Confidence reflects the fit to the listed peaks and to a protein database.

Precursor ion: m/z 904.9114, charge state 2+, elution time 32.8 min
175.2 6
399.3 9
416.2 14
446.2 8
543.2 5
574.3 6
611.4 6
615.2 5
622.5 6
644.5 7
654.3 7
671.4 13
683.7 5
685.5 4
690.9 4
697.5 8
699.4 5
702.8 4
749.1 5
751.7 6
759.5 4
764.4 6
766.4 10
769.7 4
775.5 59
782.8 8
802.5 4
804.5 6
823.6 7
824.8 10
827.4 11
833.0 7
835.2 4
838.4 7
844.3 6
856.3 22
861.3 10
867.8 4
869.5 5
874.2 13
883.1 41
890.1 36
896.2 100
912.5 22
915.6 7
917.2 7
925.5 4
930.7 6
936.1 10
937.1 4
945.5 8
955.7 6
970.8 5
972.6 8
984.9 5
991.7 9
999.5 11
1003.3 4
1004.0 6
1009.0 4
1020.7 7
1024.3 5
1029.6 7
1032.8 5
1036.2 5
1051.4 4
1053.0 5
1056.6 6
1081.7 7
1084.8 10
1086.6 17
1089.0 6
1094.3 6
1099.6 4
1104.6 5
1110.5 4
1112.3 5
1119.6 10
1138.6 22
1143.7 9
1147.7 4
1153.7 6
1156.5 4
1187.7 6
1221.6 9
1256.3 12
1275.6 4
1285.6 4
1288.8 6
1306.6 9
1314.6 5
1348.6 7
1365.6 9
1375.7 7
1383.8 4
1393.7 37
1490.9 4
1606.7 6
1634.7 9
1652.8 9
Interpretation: SGDRSGYSSPGSPGTPGSR - 99%
Monoisotopic mass: 1807.8085 Da; Intensity explained: 41%; Backbone bonds with an ion: 12 of 18; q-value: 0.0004; Protein match: Microtubule-associated protein (LOC110082048, A0ABM5GRP7); Protein positions: 383-401; Protein's organism: Pogona vitticeps; Residues the ladder does not order: G6-Y7, P10-G11, G14-S18
Assignments: y1 175.2 | y4-NH3 or b4-NH3 399.3 | b4 or y4 416.2 | b6-NH3 543.2 | y6 574.3 | y7 671.4 | y16-H2O++ 766.4 | y16++ 775.5 | y17++ 833.0 | y18++ 861.3 | precursor-H2O++ 896.2 | y10 912.5 | y11 999.5 | b11 1051.4 | y12 1086.6 | a12 1110.5 | b12 1138.6 | b14-NH3 1275.6 | y14 1306.6 | a15 1365.6 | y15 1393.7 | a18 1606.7 | b18 1634.7

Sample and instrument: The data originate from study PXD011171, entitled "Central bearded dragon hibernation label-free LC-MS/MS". Derived from Pogona vitticeps. Digestion: trypsin. Mass spectrometer: Orbitrap Fusion Lumos. Fragments were measured at unit resolution, so match them within 0.5 m/z.